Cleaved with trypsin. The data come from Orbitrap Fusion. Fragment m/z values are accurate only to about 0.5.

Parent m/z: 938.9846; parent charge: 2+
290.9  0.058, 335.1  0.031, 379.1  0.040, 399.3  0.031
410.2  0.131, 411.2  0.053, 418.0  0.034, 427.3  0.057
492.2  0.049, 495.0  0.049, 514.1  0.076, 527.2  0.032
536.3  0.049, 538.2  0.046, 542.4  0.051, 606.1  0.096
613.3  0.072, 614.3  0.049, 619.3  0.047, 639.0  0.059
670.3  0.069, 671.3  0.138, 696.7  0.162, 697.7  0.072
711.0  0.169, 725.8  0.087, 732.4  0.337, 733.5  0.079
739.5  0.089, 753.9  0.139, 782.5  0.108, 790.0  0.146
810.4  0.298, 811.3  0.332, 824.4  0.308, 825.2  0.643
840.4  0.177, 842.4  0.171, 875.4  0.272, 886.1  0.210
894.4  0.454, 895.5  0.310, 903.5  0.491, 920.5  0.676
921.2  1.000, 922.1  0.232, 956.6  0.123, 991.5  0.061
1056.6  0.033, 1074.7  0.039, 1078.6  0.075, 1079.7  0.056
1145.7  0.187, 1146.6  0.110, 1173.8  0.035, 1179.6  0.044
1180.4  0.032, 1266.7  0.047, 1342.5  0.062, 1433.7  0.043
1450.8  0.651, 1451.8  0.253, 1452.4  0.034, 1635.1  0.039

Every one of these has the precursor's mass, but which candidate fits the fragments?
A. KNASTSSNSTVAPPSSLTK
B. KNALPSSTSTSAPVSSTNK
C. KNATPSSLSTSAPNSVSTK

KNALPSSTSTSAPVSSTNK, candidate B. How many b and y ions match? 5 for A, 17 for B and 11 for C.

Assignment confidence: very high
Identified fragments:
399.3 a4
410.2 b4-17
427.3 b4
536.3 y5
670.3 a7
671.3 b14^2
725.8 y15^2
732.4 y7
733.5 y7+i
782.5 b8-17 or y16^2
875.4 y18^2
991.5 y10
1056.6 b11-18
1074.7 b11
1078.6 y11
1079.7 y11+i
1145.7 b12
1146.6 b12+i
1179.6 y12
1180.4 y12+i
1266.7 y13
1433.7 y15-17
1450.8 y15
1451.8 y15+i